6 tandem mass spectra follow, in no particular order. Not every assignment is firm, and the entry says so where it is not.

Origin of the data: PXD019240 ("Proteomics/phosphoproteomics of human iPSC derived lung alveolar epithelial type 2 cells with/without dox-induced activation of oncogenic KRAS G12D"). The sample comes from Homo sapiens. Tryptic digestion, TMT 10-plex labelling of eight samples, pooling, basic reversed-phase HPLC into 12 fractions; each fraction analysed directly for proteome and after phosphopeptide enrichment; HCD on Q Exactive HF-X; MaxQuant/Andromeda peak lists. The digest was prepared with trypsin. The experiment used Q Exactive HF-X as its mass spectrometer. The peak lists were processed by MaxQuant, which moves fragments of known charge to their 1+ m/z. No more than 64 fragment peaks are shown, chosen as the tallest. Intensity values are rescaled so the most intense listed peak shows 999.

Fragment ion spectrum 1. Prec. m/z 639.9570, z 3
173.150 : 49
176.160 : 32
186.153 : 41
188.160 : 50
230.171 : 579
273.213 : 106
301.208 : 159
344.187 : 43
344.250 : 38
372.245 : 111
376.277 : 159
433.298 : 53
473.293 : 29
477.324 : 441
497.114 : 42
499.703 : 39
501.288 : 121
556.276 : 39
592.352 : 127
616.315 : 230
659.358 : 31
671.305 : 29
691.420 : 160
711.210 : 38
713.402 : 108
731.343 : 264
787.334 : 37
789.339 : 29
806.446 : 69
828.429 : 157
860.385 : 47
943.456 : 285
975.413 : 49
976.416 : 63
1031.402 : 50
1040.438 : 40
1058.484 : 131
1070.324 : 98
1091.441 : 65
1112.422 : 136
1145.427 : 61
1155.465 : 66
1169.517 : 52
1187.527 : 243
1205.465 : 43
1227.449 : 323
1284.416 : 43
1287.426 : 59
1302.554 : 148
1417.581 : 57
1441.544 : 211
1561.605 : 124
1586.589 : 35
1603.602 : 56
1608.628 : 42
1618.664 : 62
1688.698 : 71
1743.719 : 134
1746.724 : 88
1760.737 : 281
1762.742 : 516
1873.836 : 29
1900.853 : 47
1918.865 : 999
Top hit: (tmt)-AAEDDEDDDVDTK(tmt) with a sodium ion in place of a proton (+21.982 Da); the site is not settled
Estimated confidence: 0.90
Close rivals: nothing close
Assignments:
ion	m/z
cleaved tag	230.171
a1+	273.213
b1+	301.208
a2+	344.250
b2+	372.245
y1+	376.277
a3+	473.293
y2+	477.324
int. DEDD(na)	497.114
b3+	501.288
y3+	592.352
b4+	616.315
y4+	691.420
b5+	731.343
y5+	806.446
b6+	860.385
y6+	943.456
b7+	975.413
y7+	1058.484
b8+	1112.422
y8-H2O+	1169.517
y8+	1187.527
b9+	1227.449
y9+	1302.554
y10+	1417.581
b11+	1441.544

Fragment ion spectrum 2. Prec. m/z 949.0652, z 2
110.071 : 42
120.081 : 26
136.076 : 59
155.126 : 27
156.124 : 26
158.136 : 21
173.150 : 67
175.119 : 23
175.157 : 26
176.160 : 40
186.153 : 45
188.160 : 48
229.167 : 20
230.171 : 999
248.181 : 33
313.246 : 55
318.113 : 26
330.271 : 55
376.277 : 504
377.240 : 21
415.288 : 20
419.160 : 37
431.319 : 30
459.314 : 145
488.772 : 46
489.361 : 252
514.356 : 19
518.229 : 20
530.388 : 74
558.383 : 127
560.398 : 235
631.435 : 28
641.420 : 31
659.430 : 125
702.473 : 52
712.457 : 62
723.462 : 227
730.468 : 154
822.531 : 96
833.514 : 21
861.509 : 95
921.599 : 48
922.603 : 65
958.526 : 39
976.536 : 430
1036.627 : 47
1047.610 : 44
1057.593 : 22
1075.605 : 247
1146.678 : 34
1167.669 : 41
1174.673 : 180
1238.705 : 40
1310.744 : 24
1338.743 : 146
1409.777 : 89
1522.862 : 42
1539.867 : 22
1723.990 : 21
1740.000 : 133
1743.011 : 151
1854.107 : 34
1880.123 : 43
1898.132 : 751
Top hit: K(tmt)TVTAMDVVYALK(tmt)
Estimated confidence: 0.95
Close rivals: nothing close
Assignments:
ion	m/z
imm Y	136.076
cleaved tag	230.171
int. AMD	318.113
a1+	330.271
y1+	376.277
int. TAMD	419.160
a2+	431.319
b2+	459.314
b7++	488.772
y2+	489.361
a3+	530.388
b3+	558.383
y3+	560.398
a4+	631.435
b4-H2O+	641.420
b4+	659.430
a5+	702.473
b5-H2O+	712.457
y4+	723.462
b5+	730.468
y5+	822.531
a6+	833.514
b6+	861.509
y6+	921.599
b7-H2O+	958.526
b7+	976.536
y7+	1036.627
a8+	1047.610
b8-H2O+	1057.593
b8+	1075.605
a9+	1146.678
y8+	1167.669
b9+	1174.673
y9+	1238.705
y12+	1539.867

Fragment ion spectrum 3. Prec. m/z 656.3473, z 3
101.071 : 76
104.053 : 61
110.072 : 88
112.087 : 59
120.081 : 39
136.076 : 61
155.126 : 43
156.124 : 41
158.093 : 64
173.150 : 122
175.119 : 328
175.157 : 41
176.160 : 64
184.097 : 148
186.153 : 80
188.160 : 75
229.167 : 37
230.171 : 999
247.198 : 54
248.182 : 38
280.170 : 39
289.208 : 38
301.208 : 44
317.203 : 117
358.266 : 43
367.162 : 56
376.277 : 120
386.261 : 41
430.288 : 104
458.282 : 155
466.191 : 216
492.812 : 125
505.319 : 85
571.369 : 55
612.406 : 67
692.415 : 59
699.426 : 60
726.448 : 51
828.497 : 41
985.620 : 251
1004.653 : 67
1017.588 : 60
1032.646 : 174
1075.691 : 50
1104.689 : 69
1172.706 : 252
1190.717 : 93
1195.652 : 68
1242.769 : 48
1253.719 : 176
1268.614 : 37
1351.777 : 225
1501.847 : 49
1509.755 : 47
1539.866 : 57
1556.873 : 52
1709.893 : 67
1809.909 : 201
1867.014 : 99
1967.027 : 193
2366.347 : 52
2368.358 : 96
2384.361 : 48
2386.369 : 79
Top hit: (tmt)-K(succ)LQAQMK(tmt)DC(cam)MR
Estimated confidence: 0.90
Close rivals: nothing close
Assignments:
ion	m/z
imm Q	101.071
imm M	104.053
imm R-NH3	112.087
y1-NH3+	158.093
y1+	175.119
cleaved tag	230.171
a1+	430.288
b1+	458.282
y3+	466.191
b2+	571.369
b3+	699.426
y8+	1268.614
b8+	1501.847
y10+	1509.755
parent+	1967.027

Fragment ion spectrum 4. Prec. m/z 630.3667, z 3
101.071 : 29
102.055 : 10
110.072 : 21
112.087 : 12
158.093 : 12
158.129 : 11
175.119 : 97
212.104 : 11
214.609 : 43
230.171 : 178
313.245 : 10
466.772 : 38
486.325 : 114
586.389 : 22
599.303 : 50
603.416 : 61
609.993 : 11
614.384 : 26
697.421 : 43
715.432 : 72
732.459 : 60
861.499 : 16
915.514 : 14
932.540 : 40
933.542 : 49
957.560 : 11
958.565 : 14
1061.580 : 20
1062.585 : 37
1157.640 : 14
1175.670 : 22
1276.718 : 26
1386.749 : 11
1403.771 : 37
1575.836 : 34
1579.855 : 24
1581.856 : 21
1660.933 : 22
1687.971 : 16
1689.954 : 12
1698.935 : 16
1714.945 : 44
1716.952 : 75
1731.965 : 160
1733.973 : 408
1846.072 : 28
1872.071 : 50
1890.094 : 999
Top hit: K(tmt)QQTLEAEEAK(tmt)R
Estimated confidence: 0.65
Close rivals: (tmt)-KQQTLEAEEAK(tmt)R, probability 0.30
The site of the modification is ambiguous.
Assignments under the best match:
ion	m/z
imm Q	101.071
imm E	102.055
imm R-NH3	112.087
y1-NH3+	158.093
y1+	175.119
cleaved tag	230.171
y6++	466.772
b2+	486.325
a3+	586.389
y3+	603.416
b3+	614.384
b4-H2O+	697.421
b4+	715.432
y4+	732.459
y5+	861.499
y6-NH3+	915.514
y6+	932.540
b6+	957.560
y7+	1061.580
b8+	1157.640
y10-NH3+	1386.749
y10+	1403.771

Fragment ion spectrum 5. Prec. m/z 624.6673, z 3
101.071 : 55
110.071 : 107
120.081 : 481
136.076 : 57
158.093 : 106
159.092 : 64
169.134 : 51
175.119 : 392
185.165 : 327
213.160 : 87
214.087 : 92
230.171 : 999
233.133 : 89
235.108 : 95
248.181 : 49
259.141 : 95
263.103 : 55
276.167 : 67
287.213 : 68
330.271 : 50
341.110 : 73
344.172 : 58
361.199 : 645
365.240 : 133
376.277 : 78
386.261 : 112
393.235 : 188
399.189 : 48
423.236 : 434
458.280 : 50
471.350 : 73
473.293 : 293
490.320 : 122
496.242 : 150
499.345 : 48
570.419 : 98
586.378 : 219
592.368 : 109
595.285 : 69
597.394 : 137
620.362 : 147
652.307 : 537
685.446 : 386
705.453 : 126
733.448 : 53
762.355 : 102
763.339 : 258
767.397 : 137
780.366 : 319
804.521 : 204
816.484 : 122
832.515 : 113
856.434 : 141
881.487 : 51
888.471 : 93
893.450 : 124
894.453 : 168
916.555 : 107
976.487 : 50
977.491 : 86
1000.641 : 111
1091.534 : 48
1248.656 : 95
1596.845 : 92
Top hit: VIK(tmt)DFM(ox)IQGGDFTR
Estimated confidence: 0.99
Close rivals: nothing close
Assignments:
ion	m/z
imm Q	101.071
imm F	120.081
y1-NH3+	158.093
y1+	175.119
a2+	185.165
b2+	213.160
cleaved tag	230.171
int. DF-CO	235.108
y2-NH3+	259.141
int. DF	263.103
y2+	276.167
y3+	423.236
int. IK(tmt)	471.350
int. K(tmt)D	473.293
b3+	570.419
int. IK(tmt)D	586.378
y5+	595.285
int. K(tmt)DF	620.362
y6+	652.307
b4+	685.446
int. IK(tmt)DF	733.448
y7-H2O+	762.355
y7-NH3+	763.339
int. K(tmt)DFM(ox)	767.397
y7+	780.366
a5+	804.521
b5+	832.515
y8+	893.450
y9-CH4SO+	976.487
b12+	1596.845

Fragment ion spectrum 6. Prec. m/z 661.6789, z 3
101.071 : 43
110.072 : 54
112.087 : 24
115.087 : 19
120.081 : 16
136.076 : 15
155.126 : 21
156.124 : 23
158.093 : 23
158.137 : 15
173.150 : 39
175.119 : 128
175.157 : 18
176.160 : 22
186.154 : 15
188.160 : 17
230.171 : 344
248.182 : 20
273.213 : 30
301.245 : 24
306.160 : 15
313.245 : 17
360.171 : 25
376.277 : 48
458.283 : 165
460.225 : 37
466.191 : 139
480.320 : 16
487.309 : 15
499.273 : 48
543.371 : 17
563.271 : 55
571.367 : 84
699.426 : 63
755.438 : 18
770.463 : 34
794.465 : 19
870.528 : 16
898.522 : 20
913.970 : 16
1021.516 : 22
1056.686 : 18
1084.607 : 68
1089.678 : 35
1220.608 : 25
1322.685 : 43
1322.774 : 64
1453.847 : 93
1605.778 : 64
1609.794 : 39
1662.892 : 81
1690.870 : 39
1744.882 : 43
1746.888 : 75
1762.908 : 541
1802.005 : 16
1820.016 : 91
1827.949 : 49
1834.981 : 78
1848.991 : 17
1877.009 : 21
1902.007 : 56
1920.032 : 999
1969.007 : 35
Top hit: (tmt)-K(succ)LQAQM(ox)K(tmt)DC(cam)MR
Estimated confidence: 0.90
Close rivals: nothing close
Assignments:
ion	m/z
imm Q	101.071
imm R-NH3	112.087
y1-NH3+	158.093
y1+	175.119
cleaved tag	230.171
y2+	306.160
b1+	458.283
y3+	466.191
a2+	543.371
b2+	571.367
b3+	699.426
b4+	770.463
a5+	870.528
b5+	898.522
y6-CH4SO+	1021.516
y8-CH4SO+	1220.608
b8-CH4SO+	1453.847